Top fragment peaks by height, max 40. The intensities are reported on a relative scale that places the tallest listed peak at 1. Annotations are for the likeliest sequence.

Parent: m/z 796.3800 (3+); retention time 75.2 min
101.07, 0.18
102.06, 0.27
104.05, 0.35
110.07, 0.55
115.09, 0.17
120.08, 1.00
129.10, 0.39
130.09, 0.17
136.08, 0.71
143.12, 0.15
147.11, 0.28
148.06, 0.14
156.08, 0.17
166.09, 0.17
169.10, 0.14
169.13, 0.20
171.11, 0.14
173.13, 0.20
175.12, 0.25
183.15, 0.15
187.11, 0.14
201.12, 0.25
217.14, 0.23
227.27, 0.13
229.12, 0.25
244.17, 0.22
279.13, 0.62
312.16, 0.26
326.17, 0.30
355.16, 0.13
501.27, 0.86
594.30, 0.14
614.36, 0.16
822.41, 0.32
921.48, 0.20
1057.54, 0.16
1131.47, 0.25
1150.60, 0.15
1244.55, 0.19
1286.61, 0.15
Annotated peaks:
| m/z | ion |
|---|---|
| 148.06 | y1 +E |
| 1131.47 | b11 |
| 1244.55 | b12 +I |
| 102.06 | imm E |
| 110.07 | imm H |
| 136.08 | imm Y |
Candidate peptides:
#1 SGDHLYADNTGIILSEDPLDIE - toss-up
Precursor neutral mass: 2386.118 Da

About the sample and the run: Digestion protease: trypsin. Which fragmentation method? HCD.